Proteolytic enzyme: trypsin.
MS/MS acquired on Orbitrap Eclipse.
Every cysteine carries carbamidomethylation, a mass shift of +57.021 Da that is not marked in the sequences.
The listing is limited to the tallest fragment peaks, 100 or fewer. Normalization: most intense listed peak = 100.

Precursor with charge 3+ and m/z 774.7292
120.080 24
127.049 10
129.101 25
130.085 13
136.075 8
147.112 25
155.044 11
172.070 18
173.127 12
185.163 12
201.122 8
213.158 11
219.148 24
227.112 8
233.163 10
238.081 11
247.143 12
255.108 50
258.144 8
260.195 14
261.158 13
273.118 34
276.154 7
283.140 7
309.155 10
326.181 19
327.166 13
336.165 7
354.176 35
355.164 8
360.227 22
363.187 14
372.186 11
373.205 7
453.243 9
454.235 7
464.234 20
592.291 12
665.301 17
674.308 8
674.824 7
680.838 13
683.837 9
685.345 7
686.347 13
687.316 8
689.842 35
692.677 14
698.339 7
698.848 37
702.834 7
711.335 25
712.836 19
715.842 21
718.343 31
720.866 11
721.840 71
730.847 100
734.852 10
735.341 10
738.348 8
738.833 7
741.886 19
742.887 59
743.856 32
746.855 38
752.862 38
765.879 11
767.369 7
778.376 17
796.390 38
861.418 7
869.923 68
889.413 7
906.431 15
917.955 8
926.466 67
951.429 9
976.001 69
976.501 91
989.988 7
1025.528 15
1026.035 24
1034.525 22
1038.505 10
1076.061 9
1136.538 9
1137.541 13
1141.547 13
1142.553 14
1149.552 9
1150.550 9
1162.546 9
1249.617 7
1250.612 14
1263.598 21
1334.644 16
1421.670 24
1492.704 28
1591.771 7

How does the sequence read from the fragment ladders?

The 3+ precursor at m/z 774.7292 corresponds to a neutral mass of 2321.166 Da.

Reading the y ions from the C-terminus, with water plus a proton (19.018) as the start:
y1 147.112: +128.094 = K
y2 276.154: +129.042 = E
y3 363.187: +87.033 = S
y4 464.234: +101.047 = T
y5 592.291: +128.057 = Q
y6 778.376: +186.085 = W
y7 906.431: +128.055 = Q
y8 1034.525: +128.094 = K
y9 1149.552: +115.027 = D
y10 1263.598: +114.046 = N
y11 1334.644: +71.046 = A
y12 1421.670: +87.026 = S
y13 1492.704: +71.034 = A
y14 1591.771: +99.067 = V
Gap between the last y ion and the whole peptide (MH+): 730.40 = a stretch that the mass alone does not identify

b fragments, read from the N-terminus, starting with one proton (1.007):
b2 172.070: +171.063 = a gap (could be G + N, in either order)
b3 273.118: +101.048 = T
b4 372.186: +99.068 = V

Joining the ladders at b 372.186 and y 1591.771: 359.22 = a stretch that the mass alone does not identify

Together the steps give (171.063 Da)TV(359.22 Da)VASANDKQWQTSEK, with each open stretch written as its mass.

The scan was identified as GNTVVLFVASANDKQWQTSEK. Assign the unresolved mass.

171.063: GN, 171.064 by calculation
359.22: VLF, 359.221 by calculation
Whole peptide: calculated 2321.165 Da, measured 2321.166.

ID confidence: secure
Fragment ions: 976.501 (y17^2+ 13C); 976.001 (y17^2+); 869.923 (y15^2+); 926.466 (y16^2+); 255.108 (b3-H2O); 796.390 (y14^2+); 746.855 (y13^2+); 354.176 (b4-H2O); 273.118 (b3); 1492.704 (y13); 711.335 (y12^2+); 147.112 (y1); 129.101 (y1-H2O); 1421.670 (y12); 1026.035 (y18^2+ 13C); 219.148 (int(FV-CO)); 120.080 (F immonium); 360.227 (int(VLF)); 1034.525 (y8); 1263.598 (y10); 464.234 (y4); 172.070 (b2); 778.376 (y6); 1334.644 (y11); 906.431 (y7); 1025.528 (y18^2+); 363.187 (y3); 130.085 (y1-NH3); 261.158 (int(LF)); 247.143 (int(FV)); 592.291 (y5); 173.127 (int(TV-CO)); 185.163 (int(VL-CO)); 372.186 (b4); 155.044 (b2-NH3); 213.158 (int(VL)); 233.163 (int(LF-CO)); 453.243 (b5-H2O); 1150.550 (y9 13C); 1149.552 (y9); 1076.061 (y19^2+); 917.955 (y16-NH3^2+); 258.144 (y2-H2O); 355.164 (b4-NH3); 201.122 (int(TV)); 738.348 (y13-NH3^2+); 861.418 (y15-NH3^2+); 1591.771 (y14); 276.154 (y2); 889.413 (y7-NH3); 454.235 (b5-NH3)